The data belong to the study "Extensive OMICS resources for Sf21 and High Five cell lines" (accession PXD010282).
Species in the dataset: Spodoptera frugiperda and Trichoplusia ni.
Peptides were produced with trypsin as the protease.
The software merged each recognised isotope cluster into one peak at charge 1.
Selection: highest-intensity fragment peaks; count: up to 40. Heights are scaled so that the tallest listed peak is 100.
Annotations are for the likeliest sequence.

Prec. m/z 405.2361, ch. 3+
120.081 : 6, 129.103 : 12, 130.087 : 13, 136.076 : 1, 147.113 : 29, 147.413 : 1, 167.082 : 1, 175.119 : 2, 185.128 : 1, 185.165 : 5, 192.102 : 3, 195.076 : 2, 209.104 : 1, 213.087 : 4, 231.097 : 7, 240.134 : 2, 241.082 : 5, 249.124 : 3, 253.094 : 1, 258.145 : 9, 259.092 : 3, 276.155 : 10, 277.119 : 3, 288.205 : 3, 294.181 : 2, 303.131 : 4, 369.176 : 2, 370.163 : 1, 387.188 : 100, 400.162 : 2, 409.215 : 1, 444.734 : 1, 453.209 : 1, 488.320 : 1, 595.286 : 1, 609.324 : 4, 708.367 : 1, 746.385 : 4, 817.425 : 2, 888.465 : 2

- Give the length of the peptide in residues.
  Its length is 11 residues.

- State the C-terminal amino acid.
  K, that is, lysine.

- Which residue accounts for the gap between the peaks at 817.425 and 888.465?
  Spacing 71.040 -> alanine (A), residue mass 71.037.

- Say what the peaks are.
  147.113 is y1 | 130.087 is y1-17 | 129.103 is y1-18 | 120.081 is imm(F) | 185.165 is a2 | 609.324 is y5 | 746.385 is y6 | 888.465 is y8 | 817.425 is y7 | 294.181 is y2 | 409.215 is y7^2 | 444.734 is y8^2 | 453.209 is internal-HSEV

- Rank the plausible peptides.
  1) VILAAHSEVFK - very high